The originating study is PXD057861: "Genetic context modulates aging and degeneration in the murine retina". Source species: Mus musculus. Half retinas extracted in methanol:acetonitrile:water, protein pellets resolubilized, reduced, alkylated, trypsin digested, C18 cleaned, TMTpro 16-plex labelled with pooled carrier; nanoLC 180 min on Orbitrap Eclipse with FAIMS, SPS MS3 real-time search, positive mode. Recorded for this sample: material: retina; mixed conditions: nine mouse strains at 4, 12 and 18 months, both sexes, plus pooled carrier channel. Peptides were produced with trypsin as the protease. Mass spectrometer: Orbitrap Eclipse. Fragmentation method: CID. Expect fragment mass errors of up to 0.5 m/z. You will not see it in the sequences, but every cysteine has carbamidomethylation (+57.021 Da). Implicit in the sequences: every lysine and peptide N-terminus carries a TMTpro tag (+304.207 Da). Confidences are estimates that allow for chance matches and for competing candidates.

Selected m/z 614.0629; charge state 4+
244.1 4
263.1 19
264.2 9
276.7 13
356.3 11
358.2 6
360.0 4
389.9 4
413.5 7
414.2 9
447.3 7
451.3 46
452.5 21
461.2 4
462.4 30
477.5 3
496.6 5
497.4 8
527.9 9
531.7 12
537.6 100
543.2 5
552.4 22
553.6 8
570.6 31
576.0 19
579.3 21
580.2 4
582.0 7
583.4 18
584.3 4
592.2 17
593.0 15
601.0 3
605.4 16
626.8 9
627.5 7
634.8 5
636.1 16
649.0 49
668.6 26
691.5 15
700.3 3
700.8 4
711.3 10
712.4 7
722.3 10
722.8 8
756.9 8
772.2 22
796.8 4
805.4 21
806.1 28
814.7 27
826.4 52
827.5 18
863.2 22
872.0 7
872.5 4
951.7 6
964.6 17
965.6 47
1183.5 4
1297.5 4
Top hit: FMQDPMEIFVDDETK, secure
Calculated monoisotopic mass: 2452.2151 Da; Precursor mass error: +3.0 ppm; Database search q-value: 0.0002; From protein: Spliceosome RNA helicase Ddx39b (Ddx39b, Q9Z1N5); Residues: 242-256; Organism: Mus musculus; Neutral mass: 2452.222 Da
Matched peaks: 276.7 = y2²⁺, 356.3 = b3²⁺, 451.3 = y1, 462.4 = b5²⁺, 527.9 = b6²⁺, 552.4 = y2, 553.6 = y2+i, 579.3 = y7²⁺, 583.4 = b2, 584.3 = b2+i, 592.2 = b7²⁺, 626.8 = y8-H2O²⁺, 636.1 = y8²⁺, 649.0 = b8²⁺, 691.5 = y9-H2O²⁺, 700.3 = y9²⁺, 711.3 = b3, 722.3 = b9²⁺, 756.9 = y10-H2O²⁺, 772.2 = b10²⁺, 814.7 = y11²⁺, 826.4 = b4, 827.5 = b4+i, 872.0 = y12²⁺, 1183.5 = b7